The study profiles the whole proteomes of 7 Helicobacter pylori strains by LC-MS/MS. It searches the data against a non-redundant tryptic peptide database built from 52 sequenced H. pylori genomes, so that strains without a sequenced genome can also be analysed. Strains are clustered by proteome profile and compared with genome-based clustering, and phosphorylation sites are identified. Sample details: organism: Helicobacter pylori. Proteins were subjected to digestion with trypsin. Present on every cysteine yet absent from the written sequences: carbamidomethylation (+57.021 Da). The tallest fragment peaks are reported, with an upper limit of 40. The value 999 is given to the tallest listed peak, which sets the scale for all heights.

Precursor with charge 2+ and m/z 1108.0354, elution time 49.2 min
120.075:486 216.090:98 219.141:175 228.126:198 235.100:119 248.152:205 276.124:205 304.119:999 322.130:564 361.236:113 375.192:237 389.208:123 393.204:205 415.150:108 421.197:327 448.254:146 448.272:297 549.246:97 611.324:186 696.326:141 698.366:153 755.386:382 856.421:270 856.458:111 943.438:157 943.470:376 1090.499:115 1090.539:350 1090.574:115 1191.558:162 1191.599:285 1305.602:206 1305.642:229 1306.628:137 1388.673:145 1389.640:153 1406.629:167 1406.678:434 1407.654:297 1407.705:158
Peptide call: SSFVQFLTNTFSTGSYSLTK
Assignment confidence: 0.90
Next best: none
Chemical formula: C101H151N23O33; Monoisotopic mass: 2214.0845 Da; Matched intensity: 31%; Cleavages seen: 9 of 19; Source protein: Cag pathogenicity island protein (cagA, Q8KZI6); Location: 1135-1154; Protein's organism: Helicobacter pylori; Precursor neutral mass: 2214.056 Da
Explained peaks:
ion	m/z
y4	448.272
b6	696.326
y6	698.366
y7	755.386
y9	943.470
y10	1090.539
y11	1191.599
y12	1305.642
y13-H2O	1388.673
y13-NH3	1389.640
y13	1406.678